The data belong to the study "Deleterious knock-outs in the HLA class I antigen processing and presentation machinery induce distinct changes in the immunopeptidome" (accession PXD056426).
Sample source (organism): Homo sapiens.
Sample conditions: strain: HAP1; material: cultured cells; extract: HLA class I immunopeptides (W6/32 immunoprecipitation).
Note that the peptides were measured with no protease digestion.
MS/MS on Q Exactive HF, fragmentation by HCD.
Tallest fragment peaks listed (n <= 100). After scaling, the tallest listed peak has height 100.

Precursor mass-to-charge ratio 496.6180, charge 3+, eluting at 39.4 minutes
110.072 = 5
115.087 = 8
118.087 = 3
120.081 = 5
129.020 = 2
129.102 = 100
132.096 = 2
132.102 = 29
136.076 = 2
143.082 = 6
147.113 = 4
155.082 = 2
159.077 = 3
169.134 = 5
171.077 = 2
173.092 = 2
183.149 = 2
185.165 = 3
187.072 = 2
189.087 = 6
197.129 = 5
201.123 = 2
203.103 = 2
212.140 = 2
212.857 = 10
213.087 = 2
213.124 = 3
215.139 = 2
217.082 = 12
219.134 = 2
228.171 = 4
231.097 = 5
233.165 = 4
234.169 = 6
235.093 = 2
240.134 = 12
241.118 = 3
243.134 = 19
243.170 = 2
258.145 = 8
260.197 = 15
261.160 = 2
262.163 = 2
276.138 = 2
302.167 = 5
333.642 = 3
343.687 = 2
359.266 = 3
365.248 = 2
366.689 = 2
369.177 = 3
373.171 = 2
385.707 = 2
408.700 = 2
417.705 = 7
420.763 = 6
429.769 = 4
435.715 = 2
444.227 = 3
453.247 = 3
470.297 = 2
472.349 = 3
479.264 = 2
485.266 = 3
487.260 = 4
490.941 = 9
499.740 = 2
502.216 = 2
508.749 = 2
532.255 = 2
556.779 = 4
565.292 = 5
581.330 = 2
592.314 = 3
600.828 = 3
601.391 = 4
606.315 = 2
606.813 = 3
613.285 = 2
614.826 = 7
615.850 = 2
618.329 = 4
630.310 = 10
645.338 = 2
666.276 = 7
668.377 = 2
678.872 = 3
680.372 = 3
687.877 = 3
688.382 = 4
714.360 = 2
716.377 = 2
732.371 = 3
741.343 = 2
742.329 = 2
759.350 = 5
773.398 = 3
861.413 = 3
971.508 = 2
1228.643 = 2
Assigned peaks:
132.102: y1
260.197: y2
359.266: y3
472.349: y4
601.391: y5
365.248: y6++
429.769: y7++
615.850: y10++
680.372: y11++
258.145: b2
630.310: b5
759.350: b6
444.227: b7++
508.749: b8++
565.292: b9++
1228.643: b10
614.826: b10++
678.872: b11++
243.170: y2-NH3
420.763: y7-H2O++
240.134: b2-H2O
241.118: b2-NH3
613.285: b5-NH3
741.343: b6-H2O
742.329: b6-NH3
435.715: b7-NH3++
499.740: b8-H2O++
556.779: b9-NH3++
606.315: b10-NH3++
490.941: precursor-NH3+++
373.171: internal KED
470.297: internal KELV
502.216: internal EKED
606.813: b10-NH3++ M+1
Best candidate: KEKEDEKELVKL (firm)
Calculated mass: 1486.8243 Da
Error: +5.3 ppm
Explained intensity: 33%
Bond coverage: 9 of 11
Protein: Remodeling and spacing factor 1 (RSF1, Q96T23)
Residues: 278-289
Species: Homo sapiens